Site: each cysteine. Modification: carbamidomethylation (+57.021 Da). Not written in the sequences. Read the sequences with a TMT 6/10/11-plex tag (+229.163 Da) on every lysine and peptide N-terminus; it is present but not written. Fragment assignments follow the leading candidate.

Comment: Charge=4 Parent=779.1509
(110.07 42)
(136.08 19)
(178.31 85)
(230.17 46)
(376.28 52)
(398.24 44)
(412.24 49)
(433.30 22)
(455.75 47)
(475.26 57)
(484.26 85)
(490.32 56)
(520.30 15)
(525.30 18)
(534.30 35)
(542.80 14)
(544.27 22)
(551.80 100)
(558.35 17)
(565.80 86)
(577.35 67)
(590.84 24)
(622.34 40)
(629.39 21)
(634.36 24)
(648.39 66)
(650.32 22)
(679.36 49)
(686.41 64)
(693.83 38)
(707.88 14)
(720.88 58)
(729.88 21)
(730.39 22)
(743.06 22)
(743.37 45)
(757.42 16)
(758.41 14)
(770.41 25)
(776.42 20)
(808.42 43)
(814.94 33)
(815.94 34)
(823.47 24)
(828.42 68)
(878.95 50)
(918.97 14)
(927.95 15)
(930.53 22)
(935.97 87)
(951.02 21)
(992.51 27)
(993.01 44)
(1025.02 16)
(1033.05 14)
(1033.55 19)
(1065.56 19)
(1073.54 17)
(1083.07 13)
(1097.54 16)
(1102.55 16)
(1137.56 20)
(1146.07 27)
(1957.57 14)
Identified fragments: {"immonium H": 110.07, "immonium Y": 136.08, "tag ion": 230.17, "y1": 376.28, "b6^2": 412.24, "y2": 433.30, "b7^2": 455.75, "b8-H2O^2": 475.26, "b8^2": 484.26, "y3": 490.32, "b3": 558.35, "b9^2": 565.80, "y4": 577.35, "b10^2": 622.34, "b4": 629.39, "y5": 648.39, "y11^2": 650.32, "b11^2": 679.36, "b5": 686.41, "y12^2": 693.83, "b12-H2O^2": 720.88, "b12^2": 729.88, "b12^2 isotope": 730.39, "y13^2": 743.37, "b13-H2O^2": 770.41, "y6": 808.42, "b14^2": 814.94, "b6": 823.47, "y15^2": 828.42, "y16^2": 878.95, "y17^2": 935.97, "y18^2": 992.51, "y18^2 isotope": 993.01, "b18^2": 1025.02, "y9": 1065.56, "y20^2": 1102.55, "y21-NH3^2": 1137.56, "y21^2": 1146.07}
Suggested sequence: NTLAGHSGYLNTVAVSPDGSLCASGGK + a sodium ion in place of a proton (+21.982 Da) (site open)
Confidence in the match: strong
From protein: Small ribosomal subunit protein RACK1y (RACK1B, Q9C4Z6); Position in protein: 187-213; Species: Arabidopsis thaliana; Measured neutral mass: 3112.574 Da

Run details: Taxonomy: Arabidopsis thaliana. Sample conditions: strain: Col-4; material: seedlings; genotype: wild type; medium: half-strength Murashige and Skoog, 1% sucrose, agar; fraction: 5. Peptides were produced with trypsin as the protease. Measured on Orbitrap Fusion Lumos (HCD).